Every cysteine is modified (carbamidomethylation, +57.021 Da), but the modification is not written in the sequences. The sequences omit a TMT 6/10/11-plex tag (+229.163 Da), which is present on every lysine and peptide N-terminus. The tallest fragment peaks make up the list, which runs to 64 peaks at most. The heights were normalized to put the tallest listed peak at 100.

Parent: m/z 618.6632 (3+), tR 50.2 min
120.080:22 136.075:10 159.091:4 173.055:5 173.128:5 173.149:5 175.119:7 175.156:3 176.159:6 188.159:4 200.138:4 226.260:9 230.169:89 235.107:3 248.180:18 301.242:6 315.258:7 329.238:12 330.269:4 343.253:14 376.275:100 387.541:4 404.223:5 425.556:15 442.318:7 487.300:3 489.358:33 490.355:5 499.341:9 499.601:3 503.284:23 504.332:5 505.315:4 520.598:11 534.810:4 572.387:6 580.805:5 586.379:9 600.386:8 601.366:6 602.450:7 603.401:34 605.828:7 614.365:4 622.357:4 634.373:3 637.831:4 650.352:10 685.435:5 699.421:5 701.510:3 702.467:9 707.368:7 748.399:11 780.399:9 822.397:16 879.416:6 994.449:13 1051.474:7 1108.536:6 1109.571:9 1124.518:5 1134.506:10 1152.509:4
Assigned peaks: 376.275 [y(1) +K]; 489.358 [y(2) +L]; 603.401 [y(3) +N]; 702.467 [y(4) +V]; 343.253 [b(1) +I]; 503.284 [b(2) +C]; 650.352 [b(3) +F]; 707.368 [b(4) +G]; 822.397 [b(5) +D]; 879.416 [b(6) +G]; 994.449 [b(7) +D]; 1051.474 [b(8) +G]; 1152.509 [b(9) +T]; 586.379 [y(3)-NH3]; 685.435 [y(4)-NH3]; 1134.506 [b(9)-H2O]; 315.258 [a(1)]; 622.357 [a(3)]; 1124.518 [a(9)]; 173.055 [int GD]; 120.080 [imm(F)]; 230.169 [tag ion]
Candidate sequences:
1) ICFGDGDGTVNLK [99%]
Elemental formula: C75[13C]8H134N18[15N]2O25S; Calculated monoisotopic mass: 1852.9759 Da; Bond coverage: 12 of 12; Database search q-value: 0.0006; Protein match: Lysosomal phospholipase A and acyltransferase (PLA2G15, Q8NCC3); Protein's organism: Homo sapiens; Measured neutral mass: 1852.968 Da

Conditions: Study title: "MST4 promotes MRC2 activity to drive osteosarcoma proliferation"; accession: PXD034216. The sample material stems from Homo sapiens. Sample details: strain: SaOS-2; material: osteosarcoma cells; tmt mix: MST4 overexpression and empty vector control, three replicates each. Digestion protease: trypsin. How were the spectra acquired? On Orbitrap Fusion, using HCD.